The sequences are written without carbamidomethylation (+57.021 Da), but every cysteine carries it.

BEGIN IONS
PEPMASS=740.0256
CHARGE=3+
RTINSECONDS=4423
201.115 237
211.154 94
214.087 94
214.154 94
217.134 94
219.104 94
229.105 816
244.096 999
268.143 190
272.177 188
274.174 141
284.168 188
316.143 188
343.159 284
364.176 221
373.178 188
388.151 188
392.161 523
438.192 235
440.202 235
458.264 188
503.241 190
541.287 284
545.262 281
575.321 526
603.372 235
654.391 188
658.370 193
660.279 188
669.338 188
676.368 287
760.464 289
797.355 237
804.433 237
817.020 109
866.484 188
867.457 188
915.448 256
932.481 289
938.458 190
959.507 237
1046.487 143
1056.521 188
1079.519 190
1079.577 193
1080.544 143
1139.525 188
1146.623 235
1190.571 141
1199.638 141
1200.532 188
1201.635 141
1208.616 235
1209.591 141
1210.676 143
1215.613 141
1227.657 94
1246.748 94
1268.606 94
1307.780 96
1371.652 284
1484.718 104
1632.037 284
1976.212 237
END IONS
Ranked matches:
- DAGVPMYLYEFQQTPSMLK, 99%
Theoretical neutral mass: 2217.0486 Da
Explained intensity: 33%
Bonds covered: 10 of 18
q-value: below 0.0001
Peak labels: 575.321 -> y5, 676.368 -> y6 +T, 804.433 -> y7 +Q, 932.481 -> y8 +Q, 1079.577 -> y9 +F, 1208.616 -> y10 +E, 1371.652 -> y11 +Y, 1484.718 -> y12 +L, 938.458 -> y15++ +PMY, 244.096 -> b3 +DAG, 343.159 -> b4 +V, 1139.525 -> b10, 658.370 -> y6-H2O, 915.448 -> y8-NH3, 1190.571 -> y10-H2O, 797.355 -> int. PMYLYE

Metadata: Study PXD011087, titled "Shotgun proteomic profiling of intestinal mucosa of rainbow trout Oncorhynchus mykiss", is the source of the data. Species sampled: Oncorhynchus mykiss. Experimental condition: material: posterior intestinal mucosa; treatment: Yersinia ruckeri biotype 1 (CSF007-82) bath exposure; time: 3 days post exposure; extract: FASP tryptic digest. Digestion of the proteins employed trypsin. Acquisition was done on TripleTOF 5600.